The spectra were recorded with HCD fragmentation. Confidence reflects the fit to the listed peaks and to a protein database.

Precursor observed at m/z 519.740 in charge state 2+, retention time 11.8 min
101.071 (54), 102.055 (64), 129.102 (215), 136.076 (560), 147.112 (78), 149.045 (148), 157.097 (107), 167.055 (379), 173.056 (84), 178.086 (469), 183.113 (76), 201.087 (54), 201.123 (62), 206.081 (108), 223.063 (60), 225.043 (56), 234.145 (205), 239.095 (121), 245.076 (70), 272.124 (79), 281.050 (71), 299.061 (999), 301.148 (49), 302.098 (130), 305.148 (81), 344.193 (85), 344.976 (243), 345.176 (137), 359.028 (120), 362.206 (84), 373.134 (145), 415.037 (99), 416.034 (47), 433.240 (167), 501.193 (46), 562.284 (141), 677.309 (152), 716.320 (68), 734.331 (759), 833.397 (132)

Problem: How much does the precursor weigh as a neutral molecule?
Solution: With 1.00728 as the proton mass, (m/z − 1.00728) × 2 = 1037.465 Da.

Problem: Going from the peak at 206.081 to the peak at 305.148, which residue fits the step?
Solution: Difference 99.067, in line with valine (V) (residue mass 99.068).

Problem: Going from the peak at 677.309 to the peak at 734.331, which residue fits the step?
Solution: gap=57.022; residue=glycine (G); residue mass=57.021

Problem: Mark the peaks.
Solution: y(1) +K 147.112; y(2) +S 234.145; y(3) +Q 362.206; y(4) +A 433.240; y(5) +E 562.284; y(6) +D 677.309; y(7) +G 734.331; y(8) +V 833.397; b(1) +(ac)-Y 206.081; b(2) +V 305.148; y(1)-H2O 129.102; y(3)-H2O 344.193; y(3)-NH3 345.176; y(7)-H2O 716.320; a(1) 178.086; internal VG 157.097; internal GD 173.056; internal EA 201.087; internal DE 245.076; internal VGD 272.124; internal GDE 302.098; internal GDEA 373.134; immonium Q 101.071; immonium E 102.055; immonium Y 136.076

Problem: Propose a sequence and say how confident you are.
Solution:
* (ac)-YVGDEAQSK	99%

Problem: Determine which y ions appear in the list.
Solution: y1, y2, y3, y4, y5, y6, y7 and y8.

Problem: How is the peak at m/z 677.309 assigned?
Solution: The peak at m/z 677.309 is the ion y(6), which here means the last 6 residues (DEAQSK), charge 1+.